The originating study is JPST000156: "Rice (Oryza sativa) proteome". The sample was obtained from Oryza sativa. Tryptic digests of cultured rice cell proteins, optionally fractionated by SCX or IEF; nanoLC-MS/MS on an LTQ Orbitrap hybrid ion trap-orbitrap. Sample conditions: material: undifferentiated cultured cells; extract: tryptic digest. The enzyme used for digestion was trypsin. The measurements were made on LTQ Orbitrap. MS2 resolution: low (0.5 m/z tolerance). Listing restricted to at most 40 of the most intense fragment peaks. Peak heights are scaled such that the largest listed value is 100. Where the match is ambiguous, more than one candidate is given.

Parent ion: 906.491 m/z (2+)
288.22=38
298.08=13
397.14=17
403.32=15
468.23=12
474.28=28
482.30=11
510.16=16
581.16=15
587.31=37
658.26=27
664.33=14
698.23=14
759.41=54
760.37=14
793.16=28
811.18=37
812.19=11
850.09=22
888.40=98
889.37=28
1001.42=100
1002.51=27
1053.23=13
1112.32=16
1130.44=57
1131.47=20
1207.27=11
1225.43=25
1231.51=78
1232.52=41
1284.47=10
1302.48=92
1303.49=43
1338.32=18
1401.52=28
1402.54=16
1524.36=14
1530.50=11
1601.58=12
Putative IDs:
- IPAEVATEIETAIADLR - confident, 99%
Formula: C79H134N20O28 | Calculated mass: 1810.9676 Da | Protein: DnaK-type molecular chaperone (Os02g0774300, A0A0P0VQ36) | Residues: 602-618 | Taxon: Oryza sativa | Neutral mass: 1810.967 Da
Fragment annotation: y2 at 288.22; y3 at 403.32; y4 at 474.28; y5 at 587.31; y6 at 658.26; y7 at 759.41; y8 at 888.40; y9 at 1001.42; y10 at 1130.44; y11 at 1231.51; y12 at 1302.48; y13 at 1401.52; y14 at 1530.50; y15 at 1601.58; y16++ at 850.09; b5 at 510.16; b6 at 581.16; b8 at 811.18; b10 at 1053.23; b12 at 1225.43; y10-H2O at 1112.32; y12-H2O at 1284.47; b7-H2O at 664.33; b8-H2O at 793.16; a5 at 482.30; y7 isotope at 760.37; b8 isotope at 812.19; y8 isotope at 889.37; y9 isotope at 1002.51; y10 isotope at 1131.47; y11 isotope at 1232.52; y12 isotope at 1303.49; y13 isotope at 1402.54